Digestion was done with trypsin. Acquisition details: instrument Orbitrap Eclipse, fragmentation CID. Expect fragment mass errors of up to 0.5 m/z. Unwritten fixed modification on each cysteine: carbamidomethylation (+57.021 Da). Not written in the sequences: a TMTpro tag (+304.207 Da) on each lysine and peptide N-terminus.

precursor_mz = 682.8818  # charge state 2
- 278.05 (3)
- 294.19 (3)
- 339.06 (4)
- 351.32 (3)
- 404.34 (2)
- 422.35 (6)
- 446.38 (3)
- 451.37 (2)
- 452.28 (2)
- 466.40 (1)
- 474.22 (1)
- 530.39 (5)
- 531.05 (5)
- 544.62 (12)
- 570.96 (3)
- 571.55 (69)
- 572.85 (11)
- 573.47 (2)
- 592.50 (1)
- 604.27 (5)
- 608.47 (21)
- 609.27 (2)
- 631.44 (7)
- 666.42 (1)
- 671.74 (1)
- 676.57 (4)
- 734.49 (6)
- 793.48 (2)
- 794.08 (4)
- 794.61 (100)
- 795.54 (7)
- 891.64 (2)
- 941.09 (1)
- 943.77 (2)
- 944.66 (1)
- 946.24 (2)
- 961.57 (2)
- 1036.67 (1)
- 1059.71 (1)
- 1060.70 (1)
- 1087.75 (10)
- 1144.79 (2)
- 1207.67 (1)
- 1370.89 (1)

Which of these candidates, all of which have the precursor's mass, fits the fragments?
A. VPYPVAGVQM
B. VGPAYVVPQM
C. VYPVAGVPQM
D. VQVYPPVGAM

Answer: D

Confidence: 0.99
Explained peaks:
278.05	y3+
404.34	b1+
571.55	y6+
631.44	b3+
734.49	y7+
794.61	b4+
795.54	b4+ iso1
891.64	b5+
961.57	y9+
1087.75	b7+
1144.79	b8+